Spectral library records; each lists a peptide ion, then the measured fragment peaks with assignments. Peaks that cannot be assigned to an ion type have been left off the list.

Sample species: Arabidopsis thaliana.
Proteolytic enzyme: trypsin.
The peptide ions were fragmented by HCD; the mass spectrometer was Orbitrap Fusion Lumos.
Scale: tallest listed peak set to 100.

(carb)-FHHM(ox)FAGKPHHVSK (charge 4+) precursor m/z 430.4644
147.113 48 y1
163.087 61 a1
234.145 60 y2
235.640 39 y4++
306.622 20 b4++
328.141 41 b2
333.214 23 y3
352.696 42 y6++
445.254 23 y8++
465.200 32 b3
470.273 41 y4
480.773 51 y9++
510.258 22 y13+++
510.592 23 y13+++ 13C
554.308 22 y10++
704.385 100 y6
Estimated confidence: good, 85%